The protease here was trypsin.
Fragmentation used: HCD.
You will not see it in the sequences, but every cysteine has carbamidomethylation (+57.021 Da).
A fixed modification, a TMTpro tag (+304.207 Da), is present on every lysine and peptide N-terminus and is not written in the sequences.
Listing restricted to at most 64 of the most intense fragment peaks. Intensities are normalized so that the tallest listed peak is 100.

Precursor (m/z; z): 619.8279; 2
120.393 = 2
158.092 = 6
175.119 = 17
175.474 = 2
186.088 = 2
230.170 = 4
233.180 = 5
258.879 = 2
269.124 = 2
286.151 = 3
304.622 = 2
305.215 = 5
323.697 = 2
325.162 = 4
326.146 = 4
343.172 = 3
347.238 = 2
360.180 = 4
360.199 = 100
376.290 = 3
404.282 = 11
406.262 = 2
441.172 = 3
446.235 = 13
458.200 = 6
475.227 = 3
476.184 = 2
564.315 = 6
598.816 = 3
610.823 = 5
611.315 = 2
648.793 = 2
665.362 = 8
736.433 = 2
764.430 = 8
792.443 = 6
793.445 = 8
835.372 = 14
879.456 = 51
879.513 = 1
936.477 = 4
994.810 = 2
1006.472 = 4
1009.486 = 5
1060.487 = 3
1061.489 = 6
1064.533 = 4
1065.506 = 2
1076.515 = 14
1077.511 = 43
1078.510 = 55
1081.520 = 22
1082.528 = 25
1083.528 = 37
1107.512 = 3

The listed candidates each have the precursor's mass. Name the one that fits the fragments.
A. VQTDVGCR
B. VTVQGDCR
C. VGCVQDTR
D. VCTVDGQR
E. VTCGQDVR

Answer: D
In terms of matched b and y ions, the counts are 4 for A, 4 for B, 4 for C, 11 for D and 5 for E.

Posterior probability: 0.99
Fragment matches: y(3) (360.199), b(5) (879.456), y(1) (175.119), y(7) (835.372), b(1) (404.282), b(4) (764.430), b(3) (665.362), y(1)-NH3 (158.092), y(4)-NH3 (458.200), b(2) (564.315), parent-H2O++ (610.823), intact tag (305.215), b(7) (1064.533), b(6) (936.477), y(2)-NH3 (286.151), y(4) (475.227), y(3)-NH3 (343.172), a(1) (376.290), a(4) (736.433), parent-NH3++ (611.315), internal GQ (186.088), internal CTVD (476.184)